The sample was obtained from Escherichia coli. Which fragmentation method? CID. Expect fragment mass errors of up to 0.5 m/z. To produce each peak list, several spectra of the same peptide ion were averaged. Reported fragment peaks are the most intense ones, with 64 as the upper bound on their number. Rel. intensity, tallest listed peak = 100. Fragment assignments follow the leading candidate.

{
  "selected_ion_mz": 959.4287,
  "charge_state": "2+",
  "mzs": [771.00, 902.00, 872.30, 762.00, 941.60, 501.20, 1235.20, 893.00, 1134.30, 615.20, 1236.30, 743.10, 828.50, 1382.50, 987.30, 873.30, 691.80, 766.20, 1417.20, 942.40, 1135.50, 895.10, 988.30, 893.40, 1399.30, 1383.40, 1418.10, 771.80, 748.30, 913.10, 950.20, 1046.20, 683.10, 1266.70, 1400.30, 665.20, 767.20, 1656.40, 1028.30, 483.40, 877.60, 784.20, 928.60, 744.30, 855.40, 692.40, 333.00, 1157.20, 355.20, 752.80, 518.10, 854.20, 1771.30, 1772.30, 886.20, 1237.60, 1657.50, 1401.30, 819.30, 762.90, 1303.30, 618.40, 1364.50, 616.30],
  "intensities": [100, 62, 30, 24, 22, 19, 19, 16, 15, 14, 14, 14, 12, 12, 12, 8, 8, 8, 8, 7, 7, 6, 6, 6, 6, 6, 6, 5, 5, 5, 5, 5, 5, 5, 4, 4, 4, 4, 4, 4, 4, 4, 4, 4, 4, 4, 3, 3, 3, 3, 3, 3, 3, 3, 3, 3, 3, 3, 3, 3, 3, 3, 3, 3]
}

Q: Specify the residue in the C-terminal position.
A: Lysine, written K.

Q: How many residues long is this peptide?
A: Number of residues: 17.

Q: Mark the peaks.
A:
| m/z | ion |
|---|---|
| 333.00 | y3 |
| 501.20 | y5 |
| 518.10 | b5-H2O |
| 615.20 | y6 |
| 616.30 | y6 isotope |
| 618.40 | y11²⁺ |
| 665.20 | b6-H2O |
| 683.10 | b6 |
| 691.80 | y12²⁺ |
| 743.10 | y7 |
| 762.00 | y14-H2O²⁺ |
| 766.20 | b7-H2O |
| 767.20 | b7-H2O isotope |
| 771.00 | y14²⁺ |
| 784.20 | b7 |
| 828.50 | y15²⁺ |
| 854.20 | y8-H2O |
| 855.40 | y8-NH3 |
| 872.30 | y8 |
| 873.30 | y8 isotope |
| 893.00 | y16-H2O²⁺ |
| 902.00 | y16²⁺ |
| 913.10 | b8-H2O |
| 987.30 | y9 |
| 988.30 | y9 isotope |
| 1028.30 | b9-H2O |
| 1046.20 | b9 |
| 1134.30 | y10 |
| 1135.50 | y10 isotope |
| 1157.20 | b10-H2O |
| 1235.20 | y11 |
| 1236.30 | y11 isotope |
| 1303.30 | b11 |
| 1364.50 | y12-H2O |
| 1382.50 | y12 |
| 1383.40 | y12 isotope |
| 1399.30 | b12-H2O |
| 1656.40 | b15 |
| 1657.50 | b15 isotope |

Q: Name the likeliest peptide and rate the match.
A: DFDGTFTFDEKNPAADK, probability 0.99

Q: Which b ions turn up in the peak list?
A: b6, b7, b9, b11 and b15.

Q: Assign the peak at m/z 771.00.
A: Assignment for m/z 771.00: y14²⁺, i.e. the last 14 residues (GTFTFDEKNPAADK), charge 2+.